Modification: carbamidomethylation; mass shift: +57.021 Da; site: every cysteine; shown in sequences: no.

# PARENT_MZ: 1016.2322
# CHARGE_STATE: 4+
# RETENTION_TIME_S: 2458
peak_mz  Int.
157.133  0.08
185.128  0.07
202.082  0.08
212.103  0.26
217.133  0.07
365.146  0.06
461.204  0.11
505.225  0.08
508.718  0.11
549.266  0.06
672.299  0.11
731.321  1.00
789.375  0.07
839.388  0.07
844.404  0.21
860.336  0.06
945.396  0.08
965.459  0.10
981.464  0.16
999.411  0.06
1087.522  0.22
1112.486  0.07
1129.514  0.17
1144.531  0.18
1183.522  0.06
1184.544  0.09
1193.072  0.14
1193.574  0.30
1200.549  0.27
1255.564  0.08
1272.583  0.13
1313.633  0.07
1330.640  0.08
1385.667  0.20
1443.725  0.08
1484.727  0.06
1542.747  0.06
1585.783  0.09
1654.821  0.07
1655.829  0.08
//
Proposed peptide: GVDDSNKDNAIALSNYPNPFTDQTVIQYHLPENEDK
Confidence in the match: highly likely
Formula: C176H265N47O64
Monoisotopic mass: 4060.8926 Da
Error: +1.7 ppm
Matched intensity: 86%
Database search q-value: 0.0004
Protein: Leucine-rich repeat-containing protein, typical subtype (Fjoh_3247, A5FEV4)
Location: 2227-2262
Organism: Flavobacterium johnsoniae
Measured neutral mass: 4060.900 Da
Order taken from the database: G1-N9, S14-Y16, P17-N18, P19-F20, T21-Q23, P31-E32, N33-K36
Assignments: 731.32 [y(6)+], 1193.57 [y(20)++ M+1], 1200.55 [b(12)+], 212.10 [internal PN], 1087.52 [y(18)++], 844.40 [y(7)+], 1385.67 [y(11)+], 1144.53 [y(9)+], 1129.51 [b(11)+], 981.46 [y(8)+], 1193.07 [y(20)++], 1272.58 [y(10)+], 672.30 [internal PNPFTD], 461.20 [internal PFTD], 508.72 [b(10)++], 965.46 [y(16)++], 1585.78 [y(13)+], 1255.56 [y(10)-NH3+], 157.13 [internal AI-CO], 505.23 [y(4)+], 202.08 [internal SN], 945.40 [b(9)+], 185.13 [internal AI], 1313.63 [b(13)+], 1112.49 [b(11)-NH3+], 839.39 [b(16)++], 365.15 [internal SNY], 1183.52 [b(12)-NH3+], 1484.73 [y(12)+]

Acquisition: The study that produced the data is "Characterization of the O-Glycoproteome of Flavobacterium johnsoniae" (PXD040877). This one is from Flavobacterium johnsoniae UW101. Proteins were digested with trypsin. Data acquired on Orbitrap Fusion Lumos.